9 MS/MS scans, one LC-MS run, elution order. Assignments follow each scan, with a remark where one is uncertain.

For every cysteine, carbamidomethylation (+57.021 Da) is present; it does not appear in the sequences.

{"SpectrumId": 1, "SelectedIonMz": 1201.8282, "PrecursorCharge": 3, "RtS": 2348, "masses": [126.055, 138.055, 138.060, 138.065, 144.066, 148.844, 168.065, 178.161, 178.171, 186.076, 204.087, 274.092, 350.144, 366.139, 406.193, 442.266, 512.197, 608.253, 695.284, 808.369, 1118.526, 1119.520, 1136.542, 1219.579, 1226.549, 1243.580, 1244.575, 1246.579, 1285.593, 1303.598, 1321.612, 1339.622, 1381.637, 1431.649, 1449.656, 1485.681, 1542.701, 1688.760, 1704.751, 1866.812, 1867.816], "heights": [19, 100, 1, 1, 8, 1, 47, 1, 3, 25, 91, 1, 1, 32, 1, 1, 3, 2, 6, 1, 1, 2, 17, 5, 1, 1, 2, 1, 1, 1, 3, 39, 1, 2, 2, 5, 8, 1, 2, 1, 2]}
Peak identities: 138.055 is HexNAc fragment, 144.066 is HexNAc fragment, 168.065 is HexNAc-2H2O, 186.076 is HexNAc-H2O, 204.087 is HexNAc, 366.139 is HexHexNAc, 406.193 is y4+, 442.266 is b4+, 512.197 is HexHexNAcFuc, 608.253 is y6+, 695.284 is y7+, 808.369 is y8+, 1136.542 is Y0+, 1339.622 is Y1+, 1485.681 is Y1+Fuc+, 1542.701 is Y2+, 1688.760 is Y2+Fuc+, 1704.751 is Y3+, 1866.812 is Y4+, 1867.816 is Y4+ isotope
Match: ITNISSDDSGK carrying about 2467 Da of N-glycan of unsettled composition
Match confidence: probable, 90%

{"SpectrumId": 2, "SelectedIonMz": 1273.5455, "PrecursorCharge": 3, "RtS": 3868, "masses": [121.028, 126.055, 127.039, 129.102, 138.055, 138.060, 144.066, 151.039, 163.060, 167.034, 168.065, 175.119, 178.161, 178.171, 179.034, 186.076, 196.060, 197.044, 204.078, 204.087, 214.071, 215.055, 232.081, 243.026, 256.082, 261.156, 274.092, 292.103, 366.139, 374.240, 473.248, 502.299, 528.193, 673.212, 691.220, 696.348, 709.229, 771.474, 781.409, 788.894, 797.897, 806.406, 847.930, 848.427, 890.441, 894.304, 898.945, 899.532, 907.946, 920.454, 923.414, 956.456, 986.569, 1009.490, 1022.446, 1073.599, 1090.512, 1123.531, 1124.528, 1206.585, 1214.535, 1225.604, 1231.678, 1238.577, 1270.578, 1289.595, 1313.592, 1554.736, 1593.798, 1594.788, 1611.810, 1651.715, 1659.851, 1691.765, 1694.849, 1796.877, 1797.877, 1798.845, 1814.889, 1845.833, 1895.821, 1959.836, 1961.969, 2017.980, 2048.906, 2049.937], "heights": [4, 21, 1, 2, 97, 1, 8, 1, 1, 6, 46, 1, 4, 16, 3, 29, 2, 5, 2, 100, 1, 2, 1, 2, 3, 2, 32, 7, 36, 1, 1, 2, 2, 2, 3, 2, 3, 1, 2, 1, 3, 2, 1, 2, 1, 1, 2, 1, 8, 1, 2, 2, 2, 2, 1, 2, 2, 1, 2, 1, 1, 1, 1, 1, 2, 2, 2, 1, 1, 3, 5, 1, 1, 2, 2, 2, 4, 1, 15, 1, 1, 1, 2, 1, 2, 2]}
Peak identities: 129.102 is y1-H2O+, 138.055 is HexNAc fragment, 144.066 is HexNAc fragment, 168.065 is HexNAc-2H2O, 186.076 is HexNAc-H2O, 204.087 is HexNAc, 261.156 is y2+, 274.092 is NeuAc-H2O, 292.103 is NeuAc, 366.139 is HexHexNAc, 374.240 is y3+, 502.299 is y4+, 528.193 is Hex2HexNAc, 771.474 is y7+, 806.406 is Y0++, 899.532 is y9+, 907.946 is Y1++, 986.569 is y10+, 1009.490 is Y2++, 1073.599 is y11+, 1090.512 is Y3++, 1238.577 is b13+, 1611.810 is Y0+, 1814.889 is Y1+, 2017.980 is Y2+
Match: EASNHSSGAGLVQINK plus an N-glycan near 2206 Da; its composition is open, taking the precursor as the M+1 isotope peak
Match confidence: probable, 90%

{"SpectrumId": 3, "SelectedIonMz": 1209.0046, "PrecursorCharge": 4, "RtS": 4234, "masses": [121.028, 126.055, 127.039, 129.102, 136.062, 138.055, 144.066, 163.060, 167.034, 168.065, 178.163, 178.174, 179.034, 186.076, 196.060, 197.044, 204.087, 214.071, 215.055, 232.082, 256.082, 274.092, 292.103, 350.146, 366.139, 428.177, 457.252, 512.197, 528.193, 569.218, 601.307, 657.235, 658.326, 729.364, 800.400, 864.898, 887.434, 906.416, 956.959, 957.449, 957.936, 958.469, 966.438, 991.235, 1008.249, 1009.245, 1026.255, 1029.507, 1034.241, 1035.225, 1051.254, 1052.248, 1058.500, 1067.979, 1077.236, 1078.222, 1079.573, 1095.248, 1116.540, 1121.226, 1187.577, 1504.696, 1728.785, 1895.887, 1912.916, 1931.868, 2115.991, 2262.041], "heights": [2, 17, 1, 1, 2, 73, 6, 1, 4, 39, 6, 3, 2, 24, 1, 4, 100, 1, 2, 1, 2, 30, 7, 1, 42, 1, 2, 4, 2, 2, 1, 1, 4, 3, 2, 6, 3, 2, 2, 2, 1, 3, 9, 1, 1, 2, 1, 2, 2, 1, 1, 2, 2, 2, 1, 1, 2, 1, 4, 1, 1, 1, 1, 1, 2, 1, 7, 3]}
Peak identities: 138.055 is HexNAc fragment, 144.066 is HexNAc fragment, 168.065 is HexNAc-2H2O, 186.076 is HexNAc-H2O, 204.087 is HexNAc, 274.092 is NeuAc-H2O, 292.103 is NeuAc, 366.139 is HexHexNAc, 428.177 is int. PGGTD, 457.252 is y4+, 512.197 is HexHexNAcFuc, 528.193 is Hex2HexNAc, 601.307 is y6+, 657.235 is HexHexNAcNeuAc, 658.326 is y7+, 729.364 is y8+, 800.400 is y9+, 864.898 is y20++, 887.434 is y10+, 956.959 is Y0++, 958.469 is y11+, 1029.507 is y12+, 1058.500 is Y1++, 1116.540 is y13+, 1187.577 is y14+, 1728.785 is y20+, 1912.916 is Y0+, 2115.991 is Y1+, 2262.041 is Y1+Fuc+
Match: ALPGGTDNASAASAAGGSGPQR plus an N-glycan near 2920 Da; its composition is open
Match confidence: probable, 90%

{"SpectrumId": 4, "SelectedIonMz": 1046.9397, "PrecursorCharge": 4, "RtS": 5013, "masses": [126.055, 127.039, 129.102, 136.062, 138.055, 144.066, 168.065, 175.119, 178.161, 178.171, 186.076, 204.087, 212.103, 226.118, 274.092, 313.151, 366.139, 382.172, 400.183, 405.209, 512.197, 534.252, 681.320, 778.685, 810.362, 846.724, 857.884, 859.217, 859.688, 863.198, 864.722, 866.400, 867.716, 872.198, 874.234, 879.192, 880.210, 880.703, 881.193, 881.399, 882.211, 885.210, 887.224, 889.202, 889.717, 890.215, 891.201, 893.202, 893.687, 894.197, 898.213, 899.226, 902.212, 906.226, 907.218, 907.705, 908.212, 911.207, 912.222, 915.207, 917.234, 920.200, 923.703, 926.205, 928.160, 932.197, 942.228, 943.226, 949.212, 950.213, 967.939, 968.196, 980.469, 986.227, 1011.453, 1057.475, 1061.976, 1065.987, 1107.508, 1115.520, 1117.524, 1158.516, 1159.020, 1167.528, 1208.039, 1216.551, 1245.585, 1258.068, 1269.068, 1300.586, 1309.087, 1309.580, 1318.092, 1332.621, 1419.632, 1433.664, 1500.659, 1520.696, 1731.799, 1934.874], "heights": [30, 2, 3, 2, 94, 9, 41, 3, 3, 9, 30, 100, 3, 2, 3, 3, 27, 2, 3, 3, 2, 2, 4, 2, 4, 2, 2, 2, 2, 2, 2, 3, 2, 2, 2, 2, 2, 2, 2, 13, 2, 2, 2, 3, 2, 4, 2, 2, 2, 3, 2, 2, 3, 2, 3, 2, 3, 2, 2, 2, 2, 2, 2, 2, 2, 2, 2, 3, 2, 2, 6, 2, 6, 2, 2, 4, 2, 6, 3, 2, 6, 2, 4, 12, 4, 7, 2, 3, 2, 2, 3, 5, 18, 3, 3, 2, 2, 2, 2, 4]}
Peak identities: 138.055 is HexNAc fragment, 144.066 is HexNAc fragment, 168.065 is HexNAc-2H2O, 175.119 is y1+, 186.076 is HexNAc-H2O, 204.087 is HexNAc, 212.103 is int. PN, 313.151 is int. PNT, 366.139 is HexHexNAc, 400.183 is int. PNTS, 405.209 is y3+, 512.197 is HexHexNAcFuc, 534.252 is y4+, 681.320 is y5+, 810.362 is y6+, 857.884 is y15-NH3++, 866.400 is y15++, 881.399 is y7+, 980.469 is y8+, 1057.475 is y19-NH3++, 1065.987 is y19++, 1115.520 is y20++, 1117.524 is y9+, 1216.551 is Y0++, 1245.585 is y10+, 1318.092 is Y1++, 1332.621 is y11+, 1419.632 is Y2++, 1433.664 is y12+, 1500.659 is Y3++, 1520.696 is y13+, 1731.799 is y15+
Match: SDVPNTSPNSTSQHVAEFETER plus an N-glycan near 1753 Da; its composition is open
Match confidence: probable, 90%

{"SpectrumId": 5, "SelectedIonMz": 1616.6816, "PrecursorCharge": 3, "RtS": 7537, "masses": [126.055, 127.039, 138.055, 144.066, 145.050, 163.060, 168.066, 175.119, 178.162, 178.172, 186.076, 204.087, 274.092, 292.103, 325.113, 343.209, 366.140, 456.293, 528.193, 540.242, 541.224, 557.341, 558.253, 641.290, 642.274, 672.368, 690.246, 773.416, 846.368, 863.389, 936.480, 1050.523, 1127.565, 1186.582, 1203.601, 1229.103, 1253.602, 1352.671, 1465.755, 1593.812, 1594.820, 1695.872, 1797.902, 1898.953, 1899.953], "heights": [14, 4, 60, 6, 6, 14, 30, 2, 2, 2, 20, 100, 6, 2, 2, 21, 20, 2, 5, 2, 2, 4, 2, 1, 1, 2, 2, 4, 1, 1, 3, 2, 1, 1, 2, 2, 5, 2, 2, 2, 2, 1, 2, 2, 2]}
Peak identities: -
Match: no peptide assigned

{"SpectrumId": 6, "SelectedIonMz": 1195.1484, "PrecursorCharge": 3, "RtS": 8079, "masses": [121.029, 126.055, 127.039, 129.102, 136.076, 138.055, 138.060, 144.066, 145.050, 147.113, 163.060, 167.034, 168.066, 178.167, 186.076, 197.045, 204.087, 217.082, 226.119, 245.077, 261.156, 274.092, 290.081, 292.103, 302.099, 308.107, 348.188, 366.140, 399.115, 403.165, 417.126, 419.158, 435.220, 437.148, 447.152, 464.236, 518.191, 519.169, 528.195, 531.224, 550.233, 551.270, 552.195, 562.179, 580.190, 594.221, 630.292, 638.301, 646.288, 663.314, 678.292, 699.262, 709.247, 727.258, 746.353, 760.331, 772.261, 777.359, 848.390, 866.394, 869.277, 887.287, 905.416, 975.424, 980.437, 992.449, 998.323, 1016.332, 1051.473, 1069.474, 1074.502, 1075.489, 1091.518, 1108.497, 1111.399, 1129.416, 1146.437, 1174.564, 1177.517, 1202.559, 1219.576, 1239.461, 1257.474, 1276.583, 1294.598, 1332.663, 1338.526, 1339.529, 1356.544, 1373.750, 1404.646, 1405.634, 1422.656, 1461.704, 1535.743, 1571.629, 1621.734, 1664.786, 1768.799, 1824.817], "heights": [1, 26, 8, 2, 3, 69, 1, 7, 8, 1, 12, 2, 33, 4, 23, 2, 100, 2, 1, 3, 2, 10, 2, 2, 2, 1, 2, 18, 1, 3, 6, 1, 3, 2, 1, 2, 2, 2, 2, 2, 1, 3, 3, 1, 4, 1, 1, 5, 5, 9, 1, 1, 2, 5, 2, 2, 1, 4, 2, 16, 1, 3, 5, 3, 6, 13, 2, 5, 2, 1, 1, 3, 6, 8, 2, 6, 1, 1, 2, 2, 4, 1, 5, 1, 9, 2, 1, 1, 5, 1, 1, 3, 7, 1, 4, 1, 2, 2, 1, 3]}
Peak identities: 129.102 is y1-H2O+, 138.055 is HexNAc fragment, 144.066 is HexNAc fragment, 147.113 is y1+, 168.066 is HexNAc-2H2O, 186.076 is HexNAc-H2O, 204.087 is HexNAc, 226.119 is b3-H2O+, 261.156 is y2+, 274.092 is NeuAc-H2O, 292.103 is NeuAc, 348.188 is y3+, 366.140 is HexHexNAc, 403.165 is int. PMSS, 435.220 is y4+, 528.195 is Hex2HexNAc, 646.288 is y6-NH3+, 663.314 is y6+, 760.331 is y7-NH3+, 777.359 is y7+, 848.390 is y8+, 905.416 is y9+, 975.424 is y10-NH3+, 992.449 is y10+, 1091.518 is Y0+, 1294.598 is Y1+
Match: VSGANPMSSNK, glycosylated (about 2491 Da of glycan, composition uncertain), taking the precursor as the M+1 isotope peak
Match confidence: probable, 90%

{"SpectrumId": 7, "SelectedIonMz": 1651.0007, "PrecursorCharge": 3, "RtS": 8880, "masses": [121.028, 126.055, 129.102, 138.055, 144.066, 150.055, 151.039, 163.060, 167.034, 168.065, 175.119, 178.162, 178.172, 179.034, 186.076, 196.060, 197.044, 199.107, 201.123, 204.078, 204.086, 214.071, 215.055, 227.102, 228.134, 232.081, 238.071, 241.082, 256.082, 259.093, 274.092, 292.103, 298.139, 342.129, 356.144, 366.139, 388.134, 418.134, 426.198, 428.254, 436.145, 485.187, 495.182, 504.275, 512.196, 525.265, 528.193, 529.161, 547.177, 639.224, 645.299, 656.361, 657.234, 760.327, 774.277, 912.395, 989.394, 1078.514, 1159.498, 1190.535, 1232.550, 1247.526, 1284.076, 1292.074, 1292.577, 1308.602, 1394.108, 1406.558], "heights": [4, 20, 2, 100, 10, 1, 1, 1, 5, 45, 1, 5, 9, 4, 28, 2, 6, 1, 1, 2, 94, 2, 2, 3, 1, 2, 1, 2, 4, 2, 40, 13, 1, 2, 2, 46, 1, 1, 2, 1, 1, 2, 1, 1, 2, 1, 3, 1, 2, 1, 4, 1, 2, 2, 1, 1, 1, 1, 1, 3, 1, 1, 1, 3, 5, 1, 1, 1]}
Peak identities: 138.055 is HexNAc fragment, 144.066 is HexNAc fragment, 168.065 is HexNAc-2H2O, 175.119 is y1+, 186.076 is HexNAc-H2O, 204.086 is HexNAc, 228.134 is int. LN, 274.092 is NeuAc-H2O, 292.103 is NeuAc, 366.139 is HexHexNAc, 504.275 is b4+, 512.196 is HexHexNAcFuc, 528.193 is Hex2HexNAc, 645.299 is y5+, 657.234 is HexHexNAcNeuAc, 760.327 is y6+, 989.394 is y8+, 1159.498 is y10+, 1190.535 is Y0++, 1292.074 is Y1++, 1292.577 is Y1++ isotope, 1406.558 is y12+
Match: FKLDWLGNCSGLNDDSYGYR plus an N-glycan near 2571 Da; its composition is open
Match confidence: probable, 90%

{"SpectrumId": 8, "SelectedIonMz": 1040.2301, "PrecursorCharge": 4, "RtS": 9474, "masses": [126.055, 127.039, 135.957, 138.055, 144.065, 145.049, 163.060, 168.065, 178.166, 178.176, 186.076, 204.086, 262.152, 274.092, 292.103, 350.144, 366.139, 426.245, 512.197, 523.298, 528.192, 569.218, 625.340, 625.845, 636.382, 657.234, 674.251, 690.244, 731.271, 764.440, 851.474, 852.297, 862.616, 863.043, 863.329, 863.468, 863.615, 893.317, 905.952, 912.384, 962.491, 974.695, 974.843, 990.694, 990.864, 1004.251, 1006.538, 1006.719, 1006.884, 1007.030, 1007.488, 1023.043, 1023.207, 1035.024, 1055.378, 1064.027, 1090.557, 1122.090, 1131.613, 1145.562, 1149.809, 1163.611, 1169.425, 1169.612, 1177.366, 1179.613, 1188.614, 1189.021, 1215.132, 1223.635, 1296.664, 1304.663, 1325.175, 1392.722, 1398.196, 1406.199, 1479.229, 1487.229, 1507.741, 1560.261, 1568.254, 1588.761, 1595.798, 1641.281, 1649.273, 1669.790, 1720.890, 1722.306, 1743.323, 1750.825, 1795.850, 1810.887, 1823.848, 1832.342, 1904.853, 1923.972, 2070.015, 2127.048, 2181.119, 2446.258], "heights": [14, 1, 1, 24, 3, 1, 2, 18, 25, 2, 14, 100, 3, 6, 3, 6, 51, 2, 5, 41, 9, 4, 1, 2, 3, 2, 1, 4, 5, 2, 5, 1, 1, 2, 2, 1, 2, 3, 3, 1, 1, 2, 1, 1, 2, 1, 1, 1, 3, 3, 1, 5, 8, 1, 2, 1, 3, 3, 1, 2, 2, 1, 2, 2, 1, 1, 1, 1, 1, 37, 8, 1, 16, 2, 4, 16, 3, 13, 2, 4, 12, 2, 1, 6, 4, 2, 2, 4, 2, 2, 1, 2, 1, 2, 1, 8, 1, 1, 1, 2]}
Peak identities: 138.055 is HexNAc fragment, 144.065 is HexNAc fragment, 168.065 is HexNAc-2H2O, 186.076 is HexNAc-H2O, 204.086 is HexNAc, 262.152 is y5++, 366.139 is HexHexNAc, 426.245 is y4+, 512.197 is HexHexNAcFuc, 523.298 is y5+, 528.192 is Hex2HexNAc, 636.382 is y6+, 764.440 is y8+, 851.474 is y9+, 1122.090 is Y0++, 1179.613 is b11+, 1223.635 is Y1++, 1296.664 is Y1+Fuc++, 1325.175 is Y2++, 1392.722 is b13+, 1398.196 is Y2+Fuc++, 1406.199 is Y3++, 1487.229 is Y4++, 1568.254 is Y5++, 1720.890 is b17+, 2446.258 is Y1+
Match: IGPGEPLELLCNVSGALPPPGR carrying about 1915 Da of N-glycan of unsettled composition
Match confidence: probable, 90%

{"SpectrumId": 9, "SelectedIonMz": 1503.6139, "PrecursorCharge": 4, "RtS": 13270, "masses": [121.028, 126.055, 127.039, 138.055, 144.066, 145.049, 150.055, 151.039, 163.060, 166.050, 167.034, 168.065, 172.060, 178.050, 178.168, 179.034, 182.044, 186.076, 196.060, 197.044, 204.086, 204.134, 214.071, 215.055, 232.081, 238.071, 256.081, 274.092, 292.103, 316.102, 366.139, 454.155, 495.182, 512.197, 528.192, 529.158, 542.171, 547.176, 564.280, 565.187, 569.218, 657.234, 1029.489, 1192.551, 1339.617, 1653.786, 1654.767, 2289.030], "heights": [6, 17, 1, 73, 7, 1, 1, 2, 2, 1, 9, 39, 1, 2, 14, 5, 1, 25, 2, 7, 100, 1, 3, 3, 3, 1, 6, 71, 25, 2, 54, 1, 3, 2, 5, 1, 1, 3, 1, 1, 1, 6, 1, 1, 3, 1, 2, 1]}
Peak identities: -
Match: not identified

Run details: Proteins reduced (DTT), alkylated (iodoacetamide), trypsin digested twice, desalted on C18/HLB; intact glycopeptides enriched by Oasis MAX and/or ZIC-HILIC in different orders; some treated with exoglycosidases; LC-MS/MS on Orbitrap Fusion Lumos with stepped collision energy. The sample: organism: Mus musculus; material: brain; treatment: untreated; extract: C18 desalting, MAX then HILIC glycopeptide enrichment. Cleavage enzyme: trypsin. Run on Orbitrap Fusion Lumos, fragmented with HCD.